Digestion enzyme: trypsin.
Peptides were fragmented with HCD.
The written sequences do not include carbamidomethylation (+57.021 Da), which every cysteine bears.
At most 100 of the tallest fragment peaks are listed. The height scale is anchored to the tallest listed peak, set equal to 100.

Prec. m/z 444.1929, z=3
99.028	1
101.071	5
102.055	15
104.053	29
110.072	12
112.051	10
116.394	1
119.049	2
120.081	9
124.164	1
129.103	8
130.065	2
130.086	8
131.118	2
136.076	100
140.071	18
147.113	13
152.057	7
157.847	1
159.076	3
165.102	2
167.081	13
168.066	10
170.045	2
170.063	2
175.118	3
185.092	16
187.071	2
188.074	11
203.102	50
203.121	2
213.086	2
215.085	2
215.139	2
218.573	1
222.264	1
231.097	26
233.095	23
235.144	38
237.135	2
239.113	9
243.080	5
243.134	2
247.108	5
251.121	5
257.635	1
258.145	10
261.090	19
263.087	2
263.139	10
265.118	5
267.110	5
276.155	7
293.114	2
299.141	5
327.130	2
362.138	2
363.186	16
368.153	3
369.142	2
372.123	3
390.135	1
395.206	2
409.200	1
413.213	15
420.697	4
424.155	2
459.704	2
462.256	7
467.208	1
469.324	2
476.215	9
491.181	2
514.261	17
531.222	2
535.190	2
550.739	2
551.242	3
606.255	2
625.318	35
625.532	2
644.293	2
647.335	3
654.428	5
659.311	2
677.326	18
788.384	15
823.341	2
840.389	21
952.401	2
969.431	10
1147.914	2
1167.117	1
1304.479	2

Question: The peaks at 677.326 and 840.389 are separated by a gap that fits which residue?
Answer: They sit 163.063 apart, and that matches tyrosine (Y) (residue mass 163.063).

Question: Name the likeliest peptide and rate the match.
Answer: TEMEYYTHEK
Certainty: 99%

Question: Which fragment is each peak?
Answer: {"y1": 147.113, "y2": 276.155, "y3": 413.213, "y4": 514.261, "y4++": 257.635, "y5": 677.326, "y6": 840.389, "y6++": 420.697, "y7": 969.431, "y8++": 550.739, "b2": 231.097, "b3": 362.138, "b4": 491.181, "y1-H2O": 129.103, "y1-NH3": 130.086, "y2-H2O": 258.145, "y3-H2O": 395.206, "y5-H2O": 659.311, "y7-NH3": 952.401, "y7-H2O++": 476.215, "y9-H2O++": 606.255, "b2-H2O": 213.086, "a2": 203.102, "int(EM-CO)": 233.095, "int(TH)": 239.113, "int(EM-H2O)": 243.080, "int(YT-H2O)": 247.108, "int(EM)": 261.090, "int(YT)": 265.118, "int(HE)": 267.110, "int(EY)": 293.114, "int(EME-H2O)": 372.123, "int(EME)": 390.135, "int(MEY)": 424.155, "int(YTHE)": 531.222, "immonium E": 102.055, "immonium M": 104.053, "immonium H": 110.072, "immonium Y": 136.076, "y8++ isotope": 551.242}

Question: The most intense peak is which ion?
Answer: Ion: immonium Y. m/z: 136.076. Corresponds to the immonium ion of tyrosine.